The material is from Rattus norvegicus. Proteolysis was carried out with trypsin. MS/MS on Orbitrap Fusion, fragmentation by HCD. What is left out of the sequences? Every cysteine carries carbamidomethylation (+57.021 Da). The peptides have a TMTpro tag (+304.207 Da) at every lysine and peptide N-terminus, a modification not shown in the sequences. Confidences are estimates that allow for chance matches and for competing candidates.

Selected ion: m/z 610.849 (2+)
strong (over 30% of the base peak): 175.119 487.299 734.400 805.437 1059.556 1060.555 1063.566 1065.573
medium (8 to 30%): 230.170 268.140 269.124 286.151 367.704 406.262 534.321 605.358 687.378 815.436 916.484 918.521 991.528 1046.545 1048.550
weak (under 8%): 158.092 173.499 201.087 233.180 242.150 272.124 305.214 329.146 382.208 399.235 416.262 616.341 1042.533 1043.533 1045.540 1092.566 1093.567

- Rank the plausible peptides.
  1. TQAEALQR: 0.99

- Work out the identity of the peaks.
  y1 175.119
y4 487.299
b4 734.400
b5 805.437
y2-NH3 286.151
b3 605.358
b1 406.262
b2 534.321
b6 918.521
y7 815.436
y6 687.378
y3 416.262
y1-NH3 158.092
y3-NH3 399.235
AE internal 201.087
LQ internal 242.150
y5 616.341
AEA internal 272.124
QAE internal 329.146
tag ion 305.214

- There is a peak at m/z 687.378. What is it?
  m/z 687.378 is y6: the last 6 residues (AEALQR), charge 1+.